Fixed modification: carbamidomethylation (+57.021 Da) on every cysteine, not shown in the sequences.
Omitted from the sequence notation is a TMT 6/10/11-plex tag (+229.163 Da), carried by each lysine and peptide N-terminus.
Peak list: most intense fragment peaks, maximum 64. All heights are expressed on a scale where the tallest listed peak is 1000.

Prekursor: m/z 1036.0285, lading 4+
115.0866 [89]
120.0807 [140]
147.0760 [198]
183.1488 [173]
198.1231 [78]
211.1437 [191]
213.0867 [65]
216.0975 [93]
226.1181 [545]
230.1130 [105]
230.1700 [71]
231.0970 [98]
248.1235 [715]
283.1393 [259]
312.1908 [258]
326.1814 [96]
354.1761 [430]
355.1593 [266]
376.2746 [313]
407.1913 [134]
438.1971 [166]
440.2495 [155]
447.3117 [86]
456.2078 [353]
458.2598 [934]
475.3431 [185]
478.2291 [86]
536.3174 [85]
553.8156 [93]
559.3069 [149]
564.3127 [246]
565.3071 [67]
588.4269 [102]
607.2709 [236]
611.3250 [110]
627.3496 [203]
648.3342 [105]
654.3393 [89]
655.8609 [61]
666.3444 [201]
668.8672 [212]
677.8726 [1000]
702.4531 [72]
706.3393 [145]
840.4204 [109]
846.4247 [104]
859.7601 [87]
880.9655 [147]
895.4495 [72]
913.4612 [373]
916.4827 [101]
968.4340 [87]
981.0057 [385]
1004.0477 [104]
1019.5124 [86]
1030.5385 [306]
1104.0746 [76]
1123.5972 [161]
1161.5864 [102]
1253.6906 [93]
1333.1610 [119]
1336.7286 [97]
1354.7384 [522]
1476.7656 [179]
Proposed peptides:
1. KDEFQFTPPPDAEVFDNTGAPQGAPLPQETPLTQ: 99%
Chemical formula: C181[13C]8H284N42[15N]2O60
Precursor error: +2.8 ppm
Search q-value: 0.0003
Neutral mass: 4140.085 Da
Residues whose order the peaks leave open: K1-D2, E3-Q5, P8-D11, N17-A20, P21-A24, P25-L26, P27-E29, P31-L32
Peak assignments:
  677.8726 b7²⁺
  458.2598 y4
  248.1235 y2
  226.1181 internal-PQ
  1354.7384 b7
  354.1761 internal-GAPQ
  981.0057 b13²⁺
  913.4612 y8
  456.2078 internal-PQET
  1030.5385 b14²⁺
  355.1593 internal-PQE
  283.1393 internal-PQG
  312.1908 internal-TPL
  564.3127 internal-PQGAPL
  607.2709 internal-PPPDAE
  668.8672 b7-H2O²⁺
  627.3496 b6²⁺
  666.3444 internal-PLPQET
  147.0760 y1
  211.1437 internal-PL
  1476.7656 y14
  183.1488 internal-PL-CO
  1123.5972 y10
  440.2495 y4-H2O
  559.3069 y5
  880.9655 b11²⁺
  120.0807 F immonium
  407.1913 internal-PPPD
  1333.1610 b20²⁺
  230.1130 y2-H2O
  1161.5864 b16²⁺
  916.4827 b12²⁺
  231.0970 y2-NH3
  1336.7286 b7-H2O
  1253.6906 b6
  216.0975 internal-NT
  553.8156 b5²⁺
  478.2291 internal-PPPDA
  198.1231 internal-PQ-CO
  1104.0746 b15²⁺
  702.4531 b2
  895.4495 y8-H2O
  230.1700 whole tag
  213.0867 internal-PD

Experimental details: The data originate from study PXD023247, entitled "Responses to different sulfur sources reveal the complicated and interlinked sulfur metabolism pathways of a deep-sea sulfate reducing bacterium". This one is from Oceanidesulfovibrio marinus. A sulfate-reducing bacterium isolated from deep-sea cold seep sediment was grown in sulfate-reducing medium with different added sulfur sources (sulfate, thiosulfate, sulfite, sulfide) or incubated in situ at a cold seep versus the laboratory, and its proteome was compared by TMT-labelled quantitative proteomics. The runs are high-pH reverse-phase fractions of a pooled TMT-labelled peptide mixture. Recorded for this sample: run type: fraction series; strain: CS1; material: cells. Proteolysis: trypsin. Run on Q Exactive Plus, fragmented with HCD.